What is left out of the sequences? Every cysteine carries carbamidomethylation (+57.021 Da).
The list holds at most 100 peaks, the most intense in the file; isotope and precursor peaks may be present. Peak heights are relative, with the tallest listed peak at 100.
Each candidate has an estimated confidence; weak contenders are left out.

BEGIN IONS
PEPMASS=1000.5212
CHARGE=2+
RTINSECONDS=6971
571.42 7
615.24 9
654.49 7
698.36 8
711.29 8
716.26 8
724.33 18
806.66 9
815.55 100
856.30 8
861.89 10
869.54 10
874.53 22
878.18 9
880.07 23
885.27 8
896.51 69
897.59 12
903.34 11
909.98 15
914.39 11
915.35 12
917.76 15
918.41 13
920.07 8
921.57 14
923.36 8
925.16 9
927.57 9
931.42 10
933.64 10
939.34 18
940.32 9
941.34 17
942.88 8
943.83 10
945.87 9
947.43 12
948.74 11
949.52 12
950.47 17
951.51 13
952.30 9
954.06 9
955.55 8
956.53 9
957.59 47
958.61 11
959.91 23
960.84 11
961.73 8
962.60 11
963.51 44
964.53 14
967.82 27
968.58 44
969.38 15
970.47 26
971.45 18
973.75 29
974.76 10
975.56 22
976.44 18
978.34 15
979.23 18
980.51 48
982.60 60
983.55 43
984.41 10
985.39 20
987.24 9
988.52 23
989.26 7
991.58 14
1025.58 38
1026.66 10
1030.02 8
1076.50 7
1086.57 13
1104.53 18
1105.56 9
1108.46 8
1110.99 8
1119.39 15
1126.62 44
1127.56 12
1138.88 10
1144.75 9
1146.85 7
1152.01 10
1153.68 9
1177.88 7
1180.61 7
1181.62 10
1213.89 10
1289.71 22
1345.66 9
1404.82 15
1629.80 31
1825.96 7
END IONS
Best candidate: IQEPQDYTEPVELLAVR (confident, 99%)
Molecular formula: C89H142N22O30
Theoretical neutral mass: 1999.0262 Da
Mass error: +0.8 ppm
Intensity explained: 29%
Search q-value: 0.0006
Precursor neutral mass: 1999.028 Da
Peptide ends: one end was not made by the enzyme
Peaks accounted for:
571.42  y5
711.29  b6
815.55  y14^2
856.30  b7-H2O
880.07  y15^2
896.51  y8
897.59  y8+i
947.43  a8
975.56  b8
991.58  precursor-H2O^2
1025.58  y9
1026.66  y9+i
1076.50  a9
1104.53  b9
1105.56  b9+i
1126.62  y10
1127.56  y10+i
1289.71  y11
1404.82  y12
1629.80  y14
1825.96  b16

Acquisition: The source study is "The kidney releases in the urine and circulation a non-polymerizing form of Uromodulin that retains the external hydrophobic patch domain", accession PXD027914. Sample species: Homo sapiens. Immunoprecipitation with anti-THP+EHP antibody; urea denaturation, TCEP reduction, chloroacetamide alkylation, PNGase F deglycosylation, trypsin/LysC or chymotrypsin digestion, C18 cleanup; Orbitrap Fusion Lumos (CID or EThcD) or Exploris 480 with FAIMS. Sample conditions: method: Orbitrap Fusion Lumos, trypsin digest, CID. The proteins had been digested by trypsin. The spectra were recorded with CID fragmentation. Fragment m/z values are accurate only to about 0.5.